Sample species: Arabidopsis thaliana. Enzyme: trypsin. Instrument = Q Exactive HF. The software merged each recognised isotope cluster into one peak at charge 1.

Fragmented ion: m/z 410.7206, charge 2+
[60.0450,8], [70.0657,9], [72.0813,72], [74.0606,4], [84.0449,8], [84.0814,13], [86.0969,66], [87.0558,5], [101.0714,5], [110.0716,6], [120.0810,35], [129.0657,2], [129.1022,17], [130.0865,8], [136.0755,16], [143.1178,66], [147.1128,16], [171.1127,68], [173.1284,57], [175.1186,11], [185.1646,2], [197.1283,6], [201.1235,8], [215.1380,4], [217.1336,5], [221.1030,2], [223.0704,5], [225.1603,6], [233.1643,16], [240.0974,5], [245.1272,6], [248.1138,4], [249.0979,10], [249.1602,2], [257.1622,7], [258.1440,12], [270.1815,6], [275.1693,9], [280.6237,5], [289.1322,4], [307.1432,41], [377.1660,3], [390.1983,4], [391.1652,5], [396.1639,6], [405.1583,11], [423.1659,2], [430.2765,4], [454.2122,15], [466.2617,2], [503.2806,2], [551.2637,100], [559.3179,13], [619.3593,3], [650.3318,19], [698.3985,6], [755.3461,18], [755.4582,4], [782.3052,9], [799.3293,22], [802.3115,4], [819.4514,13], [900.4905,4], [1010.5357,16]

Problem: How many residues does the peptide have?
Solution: The peptide is 7 residues long.

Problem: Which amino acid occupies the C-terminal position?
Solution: Residue: lysine (K).

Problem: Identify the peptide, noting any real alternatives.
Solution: GIVPFC[Carbamidomethyl]K
Est. probability: 99%

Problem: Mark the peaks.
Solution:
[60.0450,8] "?", [70.0657,9] "Imm-P", [72.0813,72] "Imm-V", [74.0606,4] "?", [84.0449,8] "?", [84.0814,13] "Imm-K-NH3", [86.0969,66] "Imm-L/I", [87.0558,5] "?", [101.0714,5] "?", [110.0716,6] "?", [120.0810,35] "Imm-F", [129.0657,2] "?", [129.1022,17] "y1-H2O", [130.0865,8] "y1-NH3", [136.0755,16] "?", [143.1178,66] "a2", [147.1128,16] "y1", [171.1127,68] "b2", [173.1284,57] "?", [175.1186,11] "?", [185.1646,2] "?", [197.1283,6] "int VP", [201.1235,8] "?", [215.1380,4] "?", [217.1336,5] "int PF-CO", [221.1030,2] "?", [223.0704,5] "?", [225.1603,6] "?", [233.1643,16] "?", [240.0974,5] "?", [245.1272,6] "int PF", [248.1138,4] "?", [249.0979,10] "?", [249.1602,2] "?", [257.1622,7] "?", [258.1440,12] "?", [270.1815,6] "b3", [275.1693,9] "?", [280.6237,5] "?", [289.1322,4] "y2-H2O", [307.1432,41] "y2", [377.1660,3] "?", [390.1983,4] "?", [391.1652,5] "?", [396.1639,6] "?", [405.1583,11] "int PFC[Carbamidomethyl]", [423.1659,2] "?", [430.2765,4] "?", [454.2122,15] "y3", [466.2617,2] "?", [503.2806,2] "?", [551.2637,100] "y4", [559.3179,13] "?", [619.3593,3] "?", [650.3318,19] "y5", [698.3985,6] "?", [755.3461,18] "?", [755.4582,4] "?", [782.3052,9] "?", [799.3293,22] "?", [802.3115,4] "?", [819.4514,13] "?", [900.4905,4] "?", [1010.5357,16] "?"

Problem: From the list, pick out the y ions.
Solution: y1, y2, y3, y4 and y5.